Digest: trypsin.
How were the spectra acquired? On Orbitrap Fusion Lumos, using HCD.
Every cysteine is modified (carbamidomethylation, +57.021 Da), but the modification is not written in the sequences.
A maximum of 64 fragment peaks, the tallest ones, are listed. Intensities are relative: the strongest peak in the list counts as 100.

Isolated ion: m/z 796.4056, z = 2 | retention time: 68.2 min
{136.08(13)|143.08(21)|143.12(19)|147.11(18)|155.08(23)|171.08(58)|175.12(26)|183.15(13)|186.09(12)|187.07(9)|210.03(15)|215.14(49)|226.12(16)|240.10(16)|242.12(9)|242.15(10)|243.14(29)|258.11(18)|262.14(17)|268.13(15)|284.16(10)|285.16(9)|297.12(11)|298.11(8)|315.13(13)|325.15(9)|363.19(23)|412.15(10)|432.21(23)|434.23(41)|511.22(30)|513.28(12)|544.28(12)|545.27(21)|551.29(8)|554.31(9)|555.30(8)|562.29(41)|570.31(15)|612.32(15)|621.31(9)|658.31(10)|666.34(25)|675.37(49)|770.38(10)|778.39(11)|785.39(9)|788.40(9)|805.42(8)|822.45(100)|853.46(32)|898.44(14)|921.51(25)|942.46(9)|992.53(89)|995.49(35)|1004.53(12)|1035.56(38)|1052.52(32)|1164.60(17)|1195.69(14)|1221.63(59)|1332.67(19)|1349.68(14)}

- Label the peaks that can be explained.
  822.45 y7
1221.63 y11
215.14 a2
675.37 y6
562.29 y5
434.23 y4
1035.56 y9
243.14 b2
666.34 y12-H2O++
921.51 y8
363.19 y3
545.27 y5-NH3
1332.67 y12-NH3
147.11 y1
258.11 internal EQ
262.14 y2
1164.60 y10
240.10 internal EQ-H2O
1349.68 y12
315.13 internal EQG
544.28 y5-H2O
186.09 internal QG
297.12 internal EQG-H2O
242.15 internal LQ
770.38 b7
187.07 internal GE
805.42 y7-NH3

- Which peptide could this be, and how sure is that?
  LEQGENVFLQATDK
ID confidence: 99%
Could also be: none